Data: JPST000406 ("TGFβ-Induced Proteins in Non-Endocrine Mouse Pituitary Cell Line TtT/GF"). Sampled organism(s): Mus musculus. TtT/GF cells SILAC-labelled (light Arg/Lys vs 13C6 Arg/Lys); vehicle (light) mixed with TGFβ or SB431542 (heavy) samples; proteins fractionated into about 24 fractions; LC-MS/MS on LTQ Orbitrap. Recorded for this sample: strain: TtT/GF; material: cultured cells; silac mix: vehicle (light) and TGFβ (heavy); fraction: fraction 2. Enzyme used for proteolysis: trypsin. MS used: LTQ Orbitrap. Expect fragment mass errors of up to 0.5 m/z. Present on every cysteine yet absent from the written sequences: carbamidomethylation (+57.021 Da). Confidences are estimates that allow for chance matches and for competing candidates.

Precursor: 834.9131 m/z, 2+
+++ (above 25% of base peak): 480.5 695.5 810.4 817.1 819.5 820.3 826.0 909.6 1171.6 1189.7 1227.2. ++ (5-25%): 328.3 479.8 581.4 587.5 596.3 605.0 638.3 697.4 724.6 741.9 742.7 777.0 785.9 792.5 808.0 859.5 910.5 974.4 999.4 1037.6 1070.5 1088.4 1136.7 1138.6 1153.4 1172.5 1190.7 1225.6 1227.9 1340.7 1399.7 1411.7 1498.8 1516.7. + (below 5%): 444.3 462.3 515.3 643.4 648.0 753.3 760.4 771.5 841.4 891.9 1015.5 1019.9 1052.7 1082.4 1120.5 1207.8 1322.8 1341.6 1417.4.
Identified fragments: 480.5: y4 | 581.4: y5 +T | 638.3: y6 +G | 695.5: y7 +G | 810.4: y8 +D | 909.6: y9 +V | 1037.6: y10 +Q | 1138.6: y11 +T | 1225.6: y12 +S | 1340.7: y13 +D | 1411.7: y14 +A | 741.9: y15++ +A | 444.3: b5 | 760.4: b8 +STQ | 859.5: b9 +V | 974.4: b10 +D | 1088.4: b12 +GG | 1189.7: b13 +T | 1516.7: b16 +PMV | 462.3: y4-H2O | 792.5: y8-H2O | 1120.5: y11-H2O | 1322.8: y13-H2O | 697.4: y14-H2O++ | 841.4: b9-H2O | 1070.5: b12-H2O | 1171.6: b13-H2O | 1399.7: b15-H2O | 1498.8: b16-H2O | 826.0: parent-H2O++ | 910.5: y9 13C | 1190.7: b13 13C | 1341.6: y13 13C
Peptide candidates:
1. VSAADSTQVDGGTPMVK(+6.02) [0.99]
Mods: a heavy SILAC label on K17
Precursor neutral mass: 1667.812 Da
Residues the ladder does not order: V1-S2, P14-V16